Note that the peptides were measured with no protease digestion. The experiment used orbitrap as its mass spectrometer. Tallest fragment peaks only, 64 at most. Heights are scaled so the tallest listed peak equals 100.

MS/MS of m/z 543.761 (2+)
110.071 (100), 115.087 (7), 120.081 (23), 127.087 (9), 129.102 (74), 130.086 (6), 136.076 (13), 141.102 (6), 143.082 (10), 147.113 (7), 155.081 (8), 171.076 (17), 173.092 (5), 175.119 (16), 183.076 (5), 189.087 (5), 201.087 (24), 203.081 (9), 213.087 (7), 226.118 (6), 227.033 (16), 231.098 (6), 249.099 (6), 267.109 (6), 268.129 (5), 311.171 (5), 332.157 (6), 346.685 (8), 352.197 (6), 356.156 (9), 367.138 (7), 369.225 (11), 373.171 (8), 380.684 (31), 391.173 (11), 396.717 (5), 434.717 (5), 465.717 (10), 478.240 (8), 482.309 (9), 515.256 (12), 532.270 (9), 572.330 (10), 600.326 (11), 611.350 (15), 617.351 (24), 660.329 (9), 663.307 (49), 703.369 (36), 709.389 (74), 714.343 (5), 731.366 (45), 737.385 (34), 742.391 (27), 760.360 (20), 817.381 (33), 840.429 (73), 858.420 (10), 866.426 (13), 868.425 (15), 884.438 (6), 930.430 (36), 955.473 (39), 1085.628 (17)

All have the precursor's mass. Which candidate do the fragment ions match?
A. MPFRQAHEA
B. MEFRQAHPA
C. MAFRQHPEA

Select A (MPFRQAHEA). Matching the b and y ions to the spectrum gives 9 for A, 2 for B and 6 for C.

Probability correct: 0.99
Interpreted peaks: H immonium = 110.071; F immonium = 120.081; y2-H2O+ = 201.087; y3+ = 356.156; b7++ = 434.717; y8++ = 478.240; b4+ = 532.270; int. PFRQA = 600.326; b5+ = 660.329; a6+ = 703.369; b6-NH3+ = 714.343; b6+ = 731.366; int. PFRQAH = 737.385; a7+ = 840.429; y7+ = 858.420; b7+ = 868.425; y8+ = 955.473